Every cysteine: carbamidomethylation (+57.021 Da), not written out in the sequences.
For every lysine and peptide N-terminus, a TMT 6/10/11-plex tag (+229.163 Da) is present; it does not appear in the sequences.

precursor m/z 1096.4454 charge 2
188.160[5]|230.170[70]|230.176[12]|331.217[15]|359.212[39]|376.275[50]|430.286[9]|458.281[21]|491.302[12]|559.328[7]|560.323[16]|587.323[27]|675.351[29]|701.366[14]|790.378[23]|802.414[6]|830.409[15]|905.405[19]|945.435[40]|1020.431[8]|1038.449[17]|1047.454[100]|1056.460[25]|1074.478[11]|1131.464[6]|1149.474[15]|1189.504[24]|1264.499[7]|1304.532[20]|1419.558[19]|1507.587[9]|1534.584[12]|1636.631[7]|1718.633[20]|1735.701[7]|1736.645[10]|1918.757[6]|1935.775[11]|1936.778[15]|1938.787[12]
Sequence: EVENEDEDDDDS[Phospho]DK
Estimated probability: 99%
Mods: phosphorylation on S12
Molecular formula: C78[13C]8H133N18[15N]2O44P
Calculated monoisotopic mass: 2190.8731 Da
Mass error: +1.4 ppm
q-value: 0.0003
Source protein: BRCA2 and CDKN1A-interacting protein (BCCIP, Q9P287)
Residues: 31-44
Order not shown by the fragments: none
Peak identities:
1047.454  precursor-H3PO4++
230.170  cleaved tag
376.275  y_1
945.435  b_6
359.212  b_1
675.351  y_4-H3PO4
587.323  b_3
1056.460  b_7-H2O
1189.504  b_8
790.378  y_5-H3PO4
458.281  b_2
1304.532  b_9
1718.633  b_13-H3PO4
1419.558  b_10
905.405  y_6-H3PO4
560.323  y_3-H3PO4
830.409  b_5
1149.474  y_8-H3PO4
331.217  a_1
701.366  b_4
1534.584  b_11
491.302  y_2
1074.478  b_7
430.286  a_2
1507.587  y_11-H3PO4
1020.431  y_7-H3PO4
1264.499  y_9-H3PO4
1735.701  y_13-H3PO4
559.328  a_3
1636.631  y_12-H3PO4
802.414  a_5

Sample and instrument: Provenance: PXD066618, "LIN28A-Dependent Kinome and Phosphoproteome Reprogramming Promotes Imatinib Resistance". This sample is of Homo sapiens origin. The study compares the proteome and phosphoproteome of the K562 chronic myeloid leukemia cell line with an imatinib-resistant derivative (ImR), cultured with or without imatinib, to find mediators of tyrosine kinase inhibitor resistance. Further TMT plexes compare ImR cells with LIN28A shRNA knockdown against scrambled control, and K562 cells overexpressing LIN28A against empty vector. Each run is a high-pH fraction of one multiplexed TMT-11plex pool, so conditions are mixed within each run. Conditions of this sample: material: cells; medium: IMDM with GlutaMAX and 10% fetal bovine serum; extract: pSer/pThr phosphopeptides (Ti4+-IMAC). The sample was digested using trypsin. Run on Q Exactive Plus, fragmented with HCD.